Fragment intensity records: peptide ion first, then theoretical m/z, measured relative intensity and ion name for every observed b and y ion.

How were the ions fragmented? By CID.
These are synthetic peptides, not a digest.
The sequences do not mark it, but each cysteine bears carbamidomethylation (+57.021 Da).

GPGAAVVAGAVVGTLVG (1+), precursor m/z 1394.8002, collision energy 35
453.246 (3) = b6+
552.314 (6) = b7+
623.351 (5) = b8+
680.373 (3) = b9+
751.410 (11) = b10+
850.478 (29) = b11+
942.562 (1) = y11+
949.547 (37) = b12+
1006.568 (11) = b13+
1107.616 (14) = b14+
1220.700 (61) = b15+
1319.768 (100) = b16+

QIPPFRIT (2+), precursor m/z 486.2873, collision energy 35
242.150 (33) = b2+
339.203 (2) = b3+
365.716 (100) = y6++
426.758 (14) = b7++
436.255 (2) = b4+
583.324 (4) = b5+
633.372 (2) = y5+
730.425 (71) = y6+
852.509 (2) = b7+

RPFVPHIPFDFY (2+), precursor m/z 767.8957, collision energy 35
254.161 (1) = b2+
329.150 (1) = y2+
367.708 (3) = b6++
401.230 (2) = b3+
424.250 (3) = b7++
472.777 (7) = b8++
500.298 (16) = b4+
546.311 (4) = b9++
597.351 (1) = b5+
603.825 (40) = b10++
677.359 (28) = b11++
688.298 (72) = y5+
734.410 (12) = b6+
801.382 (8) = y6+
847.494 (100) = b7+
1035.493 (15) = y8+
1206.642 (2) = b10+
1281.630 (2) = y10+

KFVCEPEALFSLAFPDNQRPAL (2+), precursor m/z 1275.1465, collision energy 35
456.293 (2) = y4+
535.270 (1) = b4+
584.352 (2) = y5+
664.312 (11) = b5+
698.394 (38) = y6+
813.421 (4) = y7+
890.408 (6) = b7+
894.968 (2) = y16++
910.474 (100) = y8+
943.494 (1) = y17++
961.445 (6) = b8+
1047.504 (2) = b18++
1057.542 (50) = y9+
1074.529 (14) = b9+
1125.554 (23) = b19++
1128.580 (42) = y10+
1209.599 (8) = b21++
1211.099 (3) = y21++
1221.597 (15) = b10+
1241.664 (11) = y11+
1308.629 (5) = b11+
1328.696 (29) = y12+
1421.713 (16) = b12+
1475.764 (29) = y13+
1492.750 (25) = b13+
1588.848 (13) = y14+
1639.819 (45) = b14+
1659.885 (11) = y15+
1788.928 (1) = y16+
1851.899 (12) = b16+
1885.981 (34) = y17+

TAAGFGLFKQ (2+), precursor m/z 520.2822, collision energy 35
147.076 (4) = y1+
173.092 (12) = b2+
244.129 (7) = b3+
275.171 (18) = y2+
301.151 (4) = b4+
370.211 (8) = y6++
398.721 (2) = y7++
422.240 (92) = y3+
434.240 (17) = y8++
447.248 (20) = b9++
448.219 (14) = b5+
469.758 (12) = y9++
505.241 (12) = b6+
535.324 (7) = y4+
592.345 (39) = y5+
618.325 (15) = b7+
739.414 (14) = y6+
765.393 (28) = b8+
796.435 (30) = y7+
867.472 (58) = y8+
893.488 (100) = b9+
938.509 (1) = y9+

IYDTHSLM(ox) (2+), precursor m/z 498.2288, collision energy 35
166.053 (13) = y1+
277.155 (25) = b2+
279.137 (4) = y2+
366.169 (3) = y3+
392.182 (6) = b3+
415.706 (1) = b7++
441.687 (5) = y7++
604.276 (9) = y5+
630.288 (5) = b5+
717.320 (3) = b6+
719.303 (100) = y6+
830.404 (26) = b7+
882.366 (19) = y7+

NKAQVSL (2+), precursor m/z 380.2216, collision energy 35
132.102 (39) = y1+
219.134 (76) = y2+
243.145 (49) = b2+
271.158 (7) = b5++
314.182 (20) = b3+
314.674 (80) = b6++
318.202 (46) = y3+
323.200 (15) = y6++
442.241 (51) = b4+
446.261 (10) = y4+
517.298 (83) = y5+
541.309 (100) = b5+
628.341 (85) = b6+
645.393 (10) = y6+

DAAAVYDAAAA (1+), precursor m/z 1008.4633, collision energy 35
428.214 (2) = b5+
581.257 (2) = y6+
591.277 (3) = b6+
706.304 (3) = b7+
777.341 (13) = b8+
848.378 (56) = b9+
919.416 (100) = b10+

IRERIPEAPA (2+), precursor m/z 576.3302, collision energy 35
187.108 (25) = y2+
258.145 (8) = y3+
270.192 (6) = b2+
377.216 (1) = y7++
383.240 (2) = b6++
387.187 (2) = y4+
399.235 (10) = b3+
447.761 (100) = b7++
483.280 (28) = b8++
484.240 (17) = y5+
519.788 (8) = y9++
531.806 (37) = b9++
555.336 (11) = b4+
597.324 (6) = y6+
668.420 (6) = b5+
753.425 (14) = y7+
882.468 (13) = y8+
965.553 (2) = b8+

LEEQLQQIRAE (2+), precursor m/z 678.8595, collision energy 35
219.098 (4) = y2+
243.134 (7) = b2+
372.177 (7) = b3+
375.199 (100) = y3+
429.246 (2) = y7++
488.283 (45) = y4+
493.275 (1) = y8++
500.235 (11) = b4+
557.796 (11) = y9++
569.814 (51) = b9++
605.333 (54) = b10++
613.319 (23) = b5+
616.341 (50) = y5+
622.318 (5) = y10++
741.378 (20) = b6+
744.400 (50) = y6+
857.484 (27) = y7+
869.436 (27) = b7+
982.520 (66) = b8+
985.543 (14) = y8+
1114.585 (15) = y9+
1138.621 (16) = b9+
1209.659 (1) = b10+